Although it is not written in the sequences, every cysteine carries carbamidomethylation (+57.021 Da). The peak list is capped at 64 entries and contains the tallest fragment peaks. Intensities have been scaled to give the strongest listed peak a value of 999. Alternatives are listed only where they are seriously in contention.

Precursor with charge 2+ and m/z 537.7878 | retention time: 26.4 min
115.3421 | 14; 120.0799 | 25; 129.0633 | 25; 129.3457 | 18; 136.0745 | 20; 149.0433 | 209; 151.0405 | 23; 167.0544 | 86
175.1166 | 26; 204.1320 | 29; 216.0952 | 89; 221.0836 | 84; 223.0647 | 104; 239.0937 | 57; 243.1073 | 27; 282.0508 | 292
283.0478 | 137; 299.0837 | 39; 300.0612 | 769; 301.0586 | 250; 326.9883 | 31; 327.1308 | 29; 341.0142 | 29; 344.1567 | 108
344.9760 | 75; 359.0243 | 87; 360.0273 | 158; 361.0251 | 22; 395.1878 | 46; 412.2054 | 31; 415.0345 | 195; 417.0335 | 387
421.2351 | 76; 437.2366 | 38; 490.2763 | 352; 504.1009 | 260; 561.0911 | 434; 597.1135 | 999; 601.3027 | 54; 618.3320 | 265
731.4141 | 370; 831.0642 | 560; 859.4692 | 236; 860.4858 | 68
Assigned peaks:
  175.12 y1
  490.28 y4
  618.33 y5
  731.41 y6
  859.47 y7
  216.10 b2
  344.16 b3
  601.30 y5-NH3
  327.13 b3-NH3
  120.08 imm F
Rank 1: TNQIQPAFR (99%)
Modified residues: none
Elemental formula: C47H75N15O14
Monoisotopic mass: 1073.5618 Da
Intensity explained: 21%
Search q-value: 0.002
Termini: one end was not made by the enzyme
Residues whose order the peaks leave open: T1-N2, P6-F8

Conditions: Sample source (organism): Drosophila melanogaster. S2 nuclear extract immunoprecipitated with antibody-coupled protein A Sepharose, SDS elution, TCA precipitation, SDC reduction/alkylation, trypsin digestion, SDB-RPS StageTip cleanup; nanoLC C18 reverse phase, Orbitrap Fusion Lumos, DDA with HCD. Recorded for this sample: strain: S2 cells; material: nuclear extract; extract: immunoprecipitation eluate. Protease for the digest: trypsin. The peptides were measured on Orbitrap Fusion Lumos.